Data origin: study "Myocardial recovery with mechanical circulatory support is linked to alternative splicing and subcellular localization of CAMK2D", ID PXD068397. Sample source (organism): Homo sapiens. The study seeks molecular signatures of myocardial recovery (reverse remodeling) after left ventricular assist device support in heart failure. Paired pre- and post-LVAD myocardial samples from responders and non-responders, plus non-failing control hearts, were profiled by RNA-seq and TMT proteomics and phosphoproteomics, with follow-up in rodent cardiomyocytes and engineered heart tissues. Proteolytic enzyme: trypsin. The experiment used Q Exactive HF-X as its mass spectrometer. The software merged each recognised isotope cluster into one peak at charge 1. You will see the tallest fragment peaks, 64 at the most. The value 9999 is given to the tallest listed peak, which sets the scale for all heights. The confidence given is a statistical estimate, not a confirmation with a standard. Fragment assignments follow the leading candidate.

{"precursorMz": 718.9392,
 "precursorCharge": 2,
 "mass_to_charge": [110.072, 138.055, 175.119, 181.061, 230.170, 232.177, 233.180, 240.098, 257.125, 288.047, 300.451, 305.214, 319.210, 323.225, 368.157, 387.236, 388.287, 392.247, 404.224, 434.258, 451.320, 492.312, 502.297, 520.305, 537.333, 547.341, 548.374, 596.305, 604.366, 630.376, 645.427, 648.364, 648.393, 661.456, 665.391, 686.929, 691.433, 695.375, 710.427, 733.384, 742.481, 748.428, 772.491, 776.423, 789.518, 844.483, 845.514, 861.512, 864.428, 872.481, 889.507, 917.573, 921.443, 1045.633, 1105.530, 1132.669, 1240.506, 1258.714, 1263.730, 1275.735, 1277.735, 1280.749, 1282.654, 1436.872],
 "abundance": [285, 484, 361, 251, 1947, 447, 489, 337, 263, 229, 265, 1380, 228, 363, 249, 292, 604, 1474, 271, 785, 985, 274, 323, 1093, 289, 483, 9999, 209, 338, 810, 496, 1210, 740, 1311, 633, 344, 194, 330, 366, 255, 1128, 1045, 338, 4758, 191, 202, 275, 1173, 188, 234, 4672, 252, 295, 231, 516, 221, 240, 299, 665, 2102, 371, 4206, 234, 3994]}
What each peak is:
ion	m/z
QQ internal	257.125
intact tag	305.214
b1	392.247
y1	451.320
a2	492.312
b2-H2O	502.297
b2	520.305
y2	548.374
b3	648.364
y3	661.456
precursor-NH3 2+	710.427
a4	748.428
y4-NH3	772.491
b4	776.423
y4	789.518
a5	861.512
b5-NH3	872.481
b5	889.507
y5	917.573
y6	1045.633
precursor	1436.872
What it could be: {"[TMTpro]-SQQQLPK[TMTpro]": "confident, 99%"}
PTMs: a TMTpro tag on the N-terminus and a TMTpro tag on K7
Calculated monoisotopic mass: 1435.8644 Da
Mass error: -0.4 ppm
Matched intensity: 60%
Bond coverage: 6 of 6
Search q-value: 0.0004
Protein: CREB-regulated transcription coactivator 2 (CRTC2, Q53ET0)
Position in protein: 447-453
Observed mass: 1435.864 Da
Order taken from the database: none